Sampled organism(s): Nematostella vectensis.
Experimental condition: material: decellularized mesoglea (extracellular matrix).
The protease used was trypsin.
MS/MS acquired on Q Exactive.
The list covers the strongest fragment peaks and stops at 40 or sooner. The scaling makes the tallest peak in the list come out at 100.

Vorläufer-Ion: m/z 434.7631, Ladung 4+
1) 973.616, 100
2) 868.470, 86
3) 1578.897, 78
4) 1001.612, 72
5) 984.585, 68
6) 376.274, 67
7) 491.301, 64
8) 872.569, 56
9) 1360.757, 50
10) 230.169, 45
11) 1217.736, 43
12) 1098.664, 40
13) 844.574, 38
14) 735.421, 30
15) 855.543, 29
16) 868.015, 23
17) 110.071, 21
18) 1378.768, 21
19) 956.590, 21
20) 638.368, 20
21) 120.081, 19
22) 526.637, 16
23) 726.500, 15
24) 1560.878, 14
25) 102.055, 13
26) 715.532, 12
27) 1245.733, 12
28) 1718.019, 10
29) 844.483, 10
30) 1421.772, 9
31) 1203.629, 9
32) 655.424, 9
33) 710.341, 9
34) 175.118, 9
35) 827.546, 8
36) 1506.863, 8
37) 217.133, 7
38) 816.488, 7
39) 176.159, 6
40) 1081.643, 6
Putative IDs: {"(tmt)-RK(tmt)EEPFDK(tmt)": 0.99}
PTMs: a TMT 6/10/11-plex tag on the N-terminus, a TMT 6/10/11-plex tag on K2 and a TMT 6/10/11-plex tag on K8; Calculated monoisotopic mass: 1735.0237 Da; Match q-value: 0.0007; Taxon: Nematostella vectensis; Measured neutral mass: 1735.023 Da; Order not fixed by the main ion series: R1-E3
Peak labels: 102.055 [imm E]; 120.081 [imm F]; 230.169 [cleaved tag]; 376.274 [y1]; 491.301 [y2]; 638.368 [y3]; 715.532 [a2]; 726.500 [b2-NH3]; 735.421 [y4]; 844.574 [a3]; 855.543 [b3-NH3]; 872.569 [b3]; 973.616 [a4]; 984.585 [b4-NH3]; 1001.612 [b4]; 1081.643 [b5-NH3]; 1098.664 [b5]; 1217.736 [a6]; 1245.733 [b6]; 1360.757 [b7]